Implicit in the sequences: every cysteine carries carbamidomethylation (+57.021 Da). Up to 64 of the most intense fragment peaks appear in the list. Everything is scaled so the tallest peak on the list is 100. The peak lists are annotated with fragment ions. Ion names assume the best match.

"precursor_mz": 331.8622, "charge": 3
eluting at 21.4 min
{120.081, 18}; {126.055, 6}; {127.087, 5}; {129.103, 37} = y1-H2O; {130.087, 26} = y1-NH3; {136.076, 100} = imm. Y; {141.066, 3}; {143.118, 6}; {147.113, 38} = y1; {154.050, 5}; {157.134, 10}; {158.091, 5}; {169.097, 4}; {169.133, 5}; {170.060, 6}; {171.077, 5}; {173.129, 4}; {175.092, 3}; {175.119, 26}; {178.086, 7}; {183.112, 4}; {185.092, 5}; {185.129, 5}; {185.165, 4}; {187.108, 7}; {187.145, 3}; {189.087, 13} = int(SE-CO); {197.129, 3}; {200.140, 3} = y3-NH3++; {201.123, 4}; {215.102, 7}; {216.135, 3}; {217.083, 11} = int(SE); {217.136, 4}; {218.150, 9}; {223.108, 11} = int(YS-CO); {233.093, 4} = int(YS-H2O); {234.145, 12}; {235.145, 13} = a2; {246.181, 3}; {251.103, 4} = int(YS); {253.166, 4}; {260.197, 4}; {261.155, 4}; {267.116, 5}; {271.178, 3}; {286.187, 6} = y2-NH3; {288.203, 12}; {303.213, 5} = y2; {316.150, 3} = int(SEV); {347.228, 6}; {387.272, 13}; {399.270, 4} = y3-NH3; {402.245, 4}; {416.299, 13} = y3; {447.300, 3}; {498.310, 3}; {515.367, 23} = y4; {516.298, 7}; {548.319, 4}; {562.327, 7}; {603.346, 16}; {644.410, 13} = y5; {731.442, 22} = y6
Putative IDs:
* VYSEVLRK (99%)
Modified residues: none; Chemical formula: C45H76N12O13; Theoretical neutral mass: 992.5655 Da; Backbone bonds with an ion: 6 of 7; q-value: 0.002; Species: Proteus mirabilis; Measured neutral mass: 992.565 Da

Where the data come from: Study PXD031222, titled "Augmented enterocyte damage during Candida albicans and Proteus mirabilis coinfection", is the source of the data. The study covers Candida albicans and Proteus mirabilis HI4320. Peptides were generated by digestion with trypsin. Spectra from Q Exactive HF.